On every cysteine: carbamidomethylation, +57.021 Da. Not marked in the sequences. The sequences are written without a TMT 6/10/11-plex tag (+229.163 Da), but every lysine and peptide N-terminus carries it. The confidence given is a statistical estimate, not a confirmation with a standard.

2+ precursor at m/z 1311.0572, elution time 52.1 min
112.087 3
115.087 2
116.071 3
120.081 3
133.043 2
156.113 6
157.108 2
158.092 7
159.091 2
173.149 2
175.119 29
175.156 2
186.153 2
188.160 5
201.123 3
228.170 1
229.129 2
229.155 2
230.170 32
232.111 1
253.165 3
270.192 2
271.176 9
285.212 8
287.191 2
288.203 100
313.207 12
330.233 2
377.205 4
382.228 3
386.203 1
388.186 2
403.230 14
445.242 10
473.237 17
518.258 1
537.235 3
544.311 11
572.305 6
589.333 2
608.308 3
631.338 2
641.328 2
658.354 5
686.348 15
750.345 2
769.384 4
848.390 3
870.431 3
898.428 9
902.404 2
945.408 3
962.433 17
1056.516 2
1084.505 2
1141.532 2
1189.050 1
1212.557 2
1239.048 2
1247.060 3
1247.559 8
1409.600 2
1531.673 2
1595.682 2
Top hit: M[Oxidation]CVNM[Oxidation]EWGAFGDNGCLDDLR - almost certain, 99%
Mods: oxidation on M1 and oxidation on M5; Intensity explained: 68%; Cleavages seen: 12 of 19; Protein: Hexokinase-2 (Hk2, O08528); Protein positions: 703-722; Taxon: Mus musculus; Neutral mass: 2620.100 Da
Fragment annotation: 112.087 [imm(R-NH3)] | 120.081 [imm(F)] | 133.043 [imm(C(cam))] | 157.108 [y1-H2O+] | 158.092 [y1-NH3+] | 159.091 [imm(W)] | 175.119 [y1+] | 230.170 [cleaved tag] | 270.192 [y2-H2O+] | 271.176 [y2-NH3+] | 288.203 [y2+] | 377.205 [b1+] | 386.203 [y3-NH3+] | 403.230 [y3+] | 473.237 [b2-CH4SO+] | 518.258 [y4+] | 537.235 [b2+] | 572.305 [b3-CH4SO+] | 608.308 [a3+] | 631.338 [y5+] | 686.348 [b4-CH4SO+] | 750.345 [b4+] | 848.390 [y7+] | 945.408 [y8-NH3+] | 962.433 [y8+] | 1409.600 [y13+] | 1595.682 [y14+]

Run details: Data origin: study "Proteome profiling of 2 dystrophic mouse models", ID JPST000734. Sampled organism(s): Mus musculus. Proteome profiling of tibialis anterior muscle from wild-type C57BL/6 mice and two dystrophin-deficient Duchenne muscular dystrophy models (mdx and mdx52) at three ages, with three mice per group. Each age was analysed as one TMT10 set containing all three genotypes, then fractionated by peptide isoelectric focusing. The sample: strain: C57BL/6 background; material: tibialis anterior muscle; health: mixed: healthy and Duchenne muscular dystrophy models; time: 16 weeks of age; multiplexed genotypes: wild type, mdx, mdx52 (3 mice each); fraction: IEF fraction 07. The digest was prepared with trypsin. For these measurements the instrument was Q Exactive and fragmentation was done by HCD.